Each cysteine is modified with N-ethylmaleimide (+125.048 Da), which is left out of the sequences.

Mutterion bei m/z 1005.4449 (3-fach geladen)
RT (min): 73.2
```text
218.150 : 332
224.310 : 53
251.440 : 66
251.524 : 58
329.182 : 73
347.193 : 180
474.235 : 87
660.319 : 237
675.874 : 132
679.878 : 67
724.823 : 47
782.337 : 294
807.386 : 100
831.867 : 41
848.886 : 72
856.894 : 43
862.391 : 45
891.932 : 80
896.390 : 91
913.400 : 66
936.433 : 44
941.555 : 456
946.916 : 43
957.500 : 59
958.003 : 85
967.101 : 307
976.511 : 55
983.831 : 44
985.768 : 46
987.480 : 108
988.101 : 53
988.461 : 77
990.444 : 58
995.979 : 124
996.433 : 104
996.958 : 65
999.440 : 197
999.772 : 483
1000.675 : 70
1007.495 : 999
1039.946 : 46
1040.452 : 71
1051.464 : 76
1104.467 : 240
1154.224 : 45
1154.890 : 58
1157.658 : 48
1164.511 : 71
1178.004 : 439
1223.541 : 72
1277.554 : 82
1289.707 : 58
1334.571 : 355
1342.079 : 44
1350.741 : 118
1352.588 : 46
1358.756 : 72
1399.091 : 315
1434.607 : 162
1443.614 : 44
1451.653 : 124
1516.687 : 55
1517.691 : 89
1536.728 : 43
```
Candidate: DSSSGPRPESYREDVETGEEFPTDEAK [near certain]
Modifications: none | Elemental formula: C125H188N34O53 | Monoisotopic mass: 3013.3061 Da | Mass error: +2.2 ppm | Share of listed intensity explained: 54% | Neutral mass: 3013.313 Da | Order not shown by the fragments: S2-R7, P8-E9, S10-E13, G18-E19, P22-D24
Fragment matches:
* 218.150 = y2+
* 329.182 = y3-H2O+
* 347.193 = y3+
* 660.319 = y6+
* 724.823 = b13++
* 782.337 = b14++
* 807.386 = y7+
* 831.867 = b15++
* 896.390 = b16++
* 913.400 = b9+
* 936.433 = y8+
* 946.916 = b17++
* 967.101 = y26+++
* 999.440 = precursor-H2O+++
* 999.772 = precursor-NH3+++
* 1039.946 = b19++
* 1040.452 = b19++ isotope
* 1051.464 = y18++
* 1104.467 = b20++
* 1164.511 = y20++
* 1178.004 = b21++
* 1223.541 = y11+
* 1334.571 = b24++
* 1352.588 = y12+
* 1399.091 = b25++
* 1434.607 = b26++
* 1451.653 = y13+

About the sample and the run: Species: Drosophila melanogaster. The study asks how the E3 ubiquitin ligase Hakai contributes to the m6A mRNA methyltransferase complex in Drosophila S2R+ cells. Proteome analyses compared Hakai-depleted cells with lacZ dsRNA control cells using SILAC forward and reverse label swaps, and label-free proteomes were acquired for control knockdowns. Recorded for this sample: strain: S2R+; material: cells; silac mix: Hakai knockdown (heavy) vs lacZ control knockdown (light), forward. Digested with trypsin. Instrument: Q Exactive Plus, HCD.